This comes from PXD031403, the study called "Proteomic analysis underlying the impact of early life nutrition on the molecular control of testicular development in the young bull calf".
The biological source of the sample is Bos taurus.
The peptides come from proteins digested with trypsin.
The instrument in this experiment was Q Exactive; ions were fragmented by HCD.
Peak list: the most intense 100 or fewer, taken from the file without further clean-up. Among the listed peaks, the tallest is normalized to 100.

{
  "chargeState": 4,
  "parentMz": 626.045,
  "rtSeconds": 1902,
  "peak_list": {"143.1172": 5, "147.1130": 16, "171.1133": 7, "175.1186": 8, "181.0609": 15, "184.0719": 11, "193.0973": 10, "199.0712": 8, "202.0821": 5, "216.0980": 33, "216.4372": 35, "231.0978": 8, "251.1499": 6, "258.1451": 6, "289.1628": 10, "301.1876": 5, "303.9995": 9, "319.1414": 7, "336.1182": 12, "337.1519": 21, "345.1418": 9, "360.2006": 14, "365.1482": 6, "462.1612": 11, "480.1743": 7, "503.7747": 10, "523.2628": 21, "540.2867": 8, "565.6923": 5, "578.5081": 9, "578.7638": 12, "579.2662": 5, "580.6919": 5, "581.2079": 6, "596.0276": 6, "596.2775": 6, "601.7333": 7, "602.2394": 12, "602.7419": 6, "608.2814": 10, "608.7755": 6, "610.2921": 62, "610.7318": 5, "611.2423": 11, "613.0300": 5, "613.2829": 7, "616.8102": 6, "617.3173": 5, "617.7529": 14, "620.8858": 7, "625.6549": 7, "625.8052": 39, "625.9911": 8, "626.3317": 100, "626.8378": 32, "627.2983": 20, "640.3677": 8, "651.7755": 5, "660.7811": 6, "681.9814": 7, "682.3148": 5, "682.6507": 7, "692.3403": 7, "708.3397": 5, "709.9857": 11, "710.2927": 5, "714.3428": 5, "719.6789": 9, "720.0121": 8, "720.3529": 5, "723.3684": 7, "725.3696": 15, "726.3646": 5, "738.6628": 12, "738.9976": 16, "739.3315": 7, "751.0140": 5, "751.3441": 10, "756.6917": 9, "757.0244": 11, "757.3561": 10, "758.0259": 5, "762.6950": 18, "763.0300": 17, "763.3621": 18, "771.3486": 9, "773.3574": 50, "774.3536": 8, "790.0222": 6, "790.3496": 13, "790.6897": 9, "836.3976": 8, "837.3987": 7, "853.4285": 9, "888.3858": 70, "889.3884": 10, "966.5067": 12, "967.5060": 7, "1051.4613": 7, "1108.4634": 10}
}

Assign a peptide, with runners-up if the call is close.
1) SQEIDNHQHEMSVLQNAHQQK (confidence 0.99)

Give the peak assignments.
m/z 147.11: y1
m/z 199.07: b2-NH3
m/z 216.10: b2
m/z 258.15: y2-NH3
m/z 345.14: b3
m/z 523.26: y4-NH3
m/z 540.29: y4
m/z 681.98: y17^3
m/z 682.31: y17^3 13C
m/z 682.65: y17^3 13C2
m/z 708.34: y6-NH3
m/z 710.29: b12-NH3^2
m/z 719.68: y18^3
m/z 720.01: y18^3 13C
m/z 720.35: y18^3 13C2
m/z 725.37: y6
m/z 762.70: y19^3
m/z 763.03: y19^3 13C
m/z 763.36: y19^3 13C2
m/z 836.40: y7-NH3
m/z 837.40: y7-NH3 13C
m/z 853.43: y7
m/z 966.51: y8
m/z 967.51: y8 13C